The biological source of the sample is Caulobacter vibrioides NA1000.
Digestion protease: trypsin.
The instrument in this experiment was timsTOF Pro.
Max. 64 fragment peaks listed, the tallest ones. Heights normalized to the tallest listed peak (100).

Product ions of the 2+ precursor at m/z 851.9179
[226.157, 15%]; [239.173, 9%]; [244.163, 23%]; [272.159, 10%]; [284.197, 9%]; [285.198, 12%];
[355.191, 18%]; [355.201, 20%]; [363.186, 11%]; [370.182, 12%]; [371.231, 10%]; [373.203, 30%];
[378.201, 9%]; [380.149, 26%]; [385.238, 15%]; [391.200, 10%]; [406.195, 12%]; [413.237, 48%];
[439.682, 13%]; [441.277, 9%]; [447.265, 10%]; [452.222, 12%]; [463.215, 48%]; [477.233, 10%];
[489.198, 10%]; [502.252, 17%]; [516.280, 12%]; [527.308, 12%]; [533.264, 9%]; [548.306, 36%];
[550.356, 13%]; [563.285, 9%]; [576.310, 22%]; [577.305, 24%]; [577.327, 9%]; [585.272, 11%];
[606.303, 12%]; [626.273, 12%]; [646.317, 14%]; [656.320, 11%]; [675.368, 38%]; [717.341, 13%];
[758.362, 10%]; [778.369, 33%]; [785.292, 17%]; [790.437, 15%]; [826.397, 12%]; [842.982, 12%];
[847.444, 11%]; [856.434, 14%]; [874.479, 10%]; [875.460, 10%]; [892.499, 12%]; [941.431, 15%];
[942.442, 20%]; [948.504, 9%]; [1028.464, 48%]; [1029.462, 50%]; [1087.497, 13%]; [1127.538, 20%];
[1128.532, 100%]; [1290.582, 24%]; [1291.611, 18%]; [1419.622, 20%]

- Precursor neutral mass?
  Computed: 1701.821 Da. Method: (m/z − 1.00728) × 2.

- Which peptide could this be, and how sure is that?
  #1 AVLEYVSYEFEEPK, probability 99%

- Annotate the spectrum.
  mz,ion
226.157,y2-18
244.163,y2
284.197,b3
355.201,y3-18
373.203,y3
380.149,int SYE
406.195,int LEY
413.237,b4
502.252,y4
548.306,a5
576.310,b5
675.368,b6
758.362,y12-17(2+)
778.369,y6
941.431,y7
1028.464,y8
1029.462,y8 13C
1127.538,y9
1290.582,y10
1419.622,y11

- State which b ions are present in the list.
  b3, b4, b5 and b6.